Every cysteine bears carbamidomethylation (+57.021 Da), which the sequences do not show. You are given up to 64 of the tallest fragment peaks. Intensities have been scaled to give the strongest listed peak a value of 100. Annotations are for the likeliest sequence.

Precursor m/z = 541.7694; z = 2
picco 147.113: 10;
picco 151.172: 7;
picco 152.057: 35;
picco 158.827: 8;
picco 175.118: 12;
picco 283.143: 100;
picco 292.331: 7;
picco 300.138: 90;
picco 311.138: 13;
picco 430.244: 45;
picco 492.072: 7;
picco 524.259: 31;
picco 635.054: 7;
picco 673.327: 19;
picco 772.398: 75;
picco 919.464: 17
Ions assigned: [(147.113, "y1+ +K"), (430.244, "y3+ +PW"), (673.327, "y5+ +NE"), (772.398, "y6+ +V"), (919.464, "y7+ +F"), (311.138, "b2+ +YF"), (283.143, "a2+")]
Putative peptide: YFVNEPWK
Conf.: very high, 99%
Explained intensity: 58% | Cleavages seen: 5 of 7 | Protein: ELM2 domain-containing protein (CELE_Y42H9AR.4, Q9N3Y3) | Protein positions: 211-218 | Taxon: Caenorhabditis elegans | Residues whose order the peaks leave open: N4-E5, P6-W7

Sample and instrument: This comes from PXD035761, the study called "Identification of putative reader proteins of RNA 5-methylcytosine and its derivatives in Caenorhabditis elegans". The sample is from Caenorhabditis elegans. The peptides result from digestion with trypsin. Spectra were acquired on Q Exactive. Fragment m/z values are singly charged equivalents where a charge could be assigned, and as recorded otherwise.